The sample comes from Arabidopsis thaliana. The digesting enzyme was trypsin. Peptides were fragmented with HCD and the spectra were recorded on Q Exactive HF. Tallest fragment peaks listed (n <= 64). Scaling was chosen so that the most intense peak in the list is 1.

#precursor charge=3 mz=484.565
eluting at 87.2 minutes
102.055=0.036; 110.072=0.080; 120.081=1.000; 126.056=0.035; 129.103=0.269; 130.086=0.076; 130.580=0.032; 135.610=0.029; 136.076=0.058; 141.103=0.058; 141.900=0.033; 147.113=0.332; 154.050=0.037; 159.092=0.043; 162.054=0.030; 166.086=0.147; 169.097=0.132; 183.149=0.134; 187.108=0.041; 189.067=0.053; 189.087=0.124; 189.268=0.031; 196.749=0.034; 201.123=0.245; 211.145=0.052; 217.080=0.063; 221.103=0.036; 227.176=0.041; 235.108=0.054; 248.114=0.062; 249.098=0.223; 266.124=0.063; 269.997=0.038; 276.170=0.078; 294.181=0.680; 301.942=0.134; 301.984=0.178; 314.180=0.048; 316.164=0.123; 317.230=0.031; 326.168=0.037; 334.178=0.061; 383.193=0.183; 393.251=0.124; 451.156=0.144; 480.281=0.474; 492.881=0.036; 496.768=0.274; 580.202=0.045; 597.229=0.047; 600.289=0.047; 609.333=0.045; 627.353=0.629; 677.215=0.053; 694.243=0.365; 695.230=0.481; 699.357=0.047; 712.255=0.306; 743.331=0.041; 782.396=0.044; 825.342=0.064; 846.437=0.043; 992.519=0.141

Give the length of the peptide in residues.
Number of residues: 12.

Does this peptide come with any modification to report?
None.

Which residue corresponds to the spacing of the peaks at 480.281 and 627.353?
Here the gap is 147.072, a match for phenylalanine (F) with its residue mass of 147.068.

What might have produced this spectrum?
QHSDEDIFSVFK
How sure: 0.99

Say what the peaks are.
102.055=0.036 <imm. E>; 110.072=0.080 <imm. H>; 120.081=1.000 <imm. F>; 126.056=0.035 <?>; 129.103=0.269 <y1-H2O>; 130.086=0.076 <y1-NH3>; 130.580=0.032 <?>; 135.610=0.029 <?>; 136.076=0.058 <?>; 141.103=0.058 <?>; 141.900=0.033 <?>; 147.113=0.332 <y1>; 154.050=0.037 <?>; 159.092=0.043 <?>; 162.054=0.030 <?>; 166.086=0.147 <?>; 169.097=0.132 <int SV-H2O>; 183.149=0.134 <?>; 187.108=0.041 <int SV>; 189.067=0.053 <?>; 189.087=0.124 <?>; 189.268=0.031 <?>; 196.749=0.034 <?>; 201.123=0.245 <?>; 211.145=0.052 <?>; 217.080=0.063 <?>; 221.103=0.036 <?>; 227.176=0.041 <?>; 235.108=0.054 <int FS>; 248.114=0.062 <b2-H2O>; 249.098=0.223 <b2-NH3>; 266.124=0.063 <b2>; 269.997=0.038 <?>; 276.170=0.078 <y2-H2O>; 294.181=0.680 <y2>; 301.942=0.134 <?>; 301.984=0.178 <?>; 314.180=0.048 <y5 2+>; 316.164=0.123 <int FSV-H2O>; 317.230=0.031 <?>; 326.168=0.037 <?>; 334.178=0.061 <int FSV>; 383.193=0.183 <?>; 393.251=0.124 <y3>; 451.156=0.144 <b4-NH3>; 480.281=0.474 <y4>; 492.881=0.036 <?>; 496.768=0.274 <?>; 580.202=0.045 <b5-NH3>; 597.229=0.047 <b5>; 600.289=0.047 <?>; 609.333=0.045 <y5-H2O>; 627.353=0.629 <y5>; 677.215=0.053 <?>; 694.243=0.365 <b6-H2O>; 695.230=0.481 <b6-NH3>; 699.357=0.047 <?>; 712.255=0.306 <b6>; 743.331=0.041 <?>; 782.396=0.044 <?>; 825.342=0.064 <b7>; 846.437=0.043 <?>; 992.519=0.141 <?>

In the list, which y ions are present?
y1, y2, y3, y4 and y5.

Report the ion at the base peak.
The peak at m/z 120.081 is assigned to imm. F, which represents the immonium ion of phenylalanine.

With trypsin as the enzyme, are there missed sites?
No.

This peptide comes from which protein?
GBF-interacting protein 1 (GIP1, Q8VZS6), residues 32 to 43.